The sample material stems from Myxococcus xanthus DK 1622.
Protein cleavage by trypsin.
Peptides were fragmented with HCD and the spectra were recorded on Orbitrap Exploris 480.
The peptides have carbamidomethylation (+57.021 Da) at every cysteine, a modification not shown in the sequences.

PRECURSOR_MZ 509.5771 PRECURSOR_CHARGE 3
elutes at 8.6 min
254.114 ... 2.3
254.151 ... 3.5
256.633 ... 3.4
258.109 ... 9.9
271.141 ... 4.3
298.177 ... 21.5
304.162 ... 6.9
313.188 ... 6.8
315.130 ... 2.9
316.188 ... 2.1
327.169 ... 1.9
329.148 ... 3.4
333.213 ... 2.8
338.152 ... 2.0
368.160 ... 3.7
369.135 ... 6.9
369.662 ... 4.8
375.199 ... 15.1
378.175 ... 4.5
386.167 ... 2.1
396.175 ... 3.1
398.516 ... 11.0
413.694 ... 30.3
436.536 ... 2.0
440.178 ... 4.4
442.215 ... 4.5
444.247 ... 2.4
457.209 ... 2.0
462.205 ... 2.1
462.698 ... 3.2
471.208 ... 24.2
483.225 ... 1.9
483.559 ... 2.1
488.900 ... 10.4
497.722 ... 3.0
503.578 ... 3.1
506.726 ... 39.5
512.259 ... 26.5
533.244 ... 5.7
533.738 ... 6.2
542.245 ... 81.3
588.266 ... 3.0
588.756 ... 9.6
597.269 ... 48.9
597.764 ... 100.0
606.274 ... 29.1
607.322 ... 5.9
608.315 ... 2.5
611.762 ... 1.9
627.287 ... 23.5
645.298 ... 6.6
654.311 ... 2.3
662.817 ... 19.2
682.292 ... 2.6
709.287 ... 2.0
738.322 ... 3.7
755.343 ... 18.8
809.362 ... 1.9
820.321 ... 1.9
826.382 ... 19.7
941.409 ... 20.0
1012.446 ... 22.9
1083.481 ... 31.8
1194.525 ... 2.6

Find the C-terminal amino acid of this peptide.
R (arginine).

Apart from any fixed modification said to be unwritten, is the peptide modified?
None to report.

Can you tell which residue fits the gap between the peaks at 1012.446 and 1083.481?
A difference of 71.035 is observed; it matches alanine (A), residue mass 71.037.

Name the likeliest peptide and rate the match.
TTIQAADAQDHAER (confident, 99%)

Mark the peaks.
597.764 (y11-NH3^2+), 542.245 (y10^2+), 597.269 (y11-H2O^2+), 506.726 (y9^2+), 1083.481 (y10), 413.694 (y7^2+), 606.274 (y11^2+), 512.259 (y4), 471.208 (y8^2+), 627.287 (y5), 1012.446 (y9), 298.177 (b3-H2O), 941.409 (y8), 826.382 (y7), 662.817 (y12^2+), 755.343 (y6), 375.199 (y3), 258.109 (int. AAD), 304.162 (y2), 313.188 (int. IQA), 533.244 (y10-H2O^2+), 369.662 (y6-NH3^2+), 378.175 (y6^2+), 442.215 (y12^3+), 271.141 (int. QAA), 738.322 (y6-NH3), 256.633 (y4^2+), 329.148 (int. AADA), 462.698 (y8-NH3^2+), 503.578 (p-H2O^3+), 497.722 (y9-H2O^2+), 315.130 (int. DAQ), 1194.525 (y11-NH3), 444.247 (b4), 386.167 (int. QAAD), 316.188 (b3), 462.205 (y8-H2O^2+), 809.362 (y7-NH3)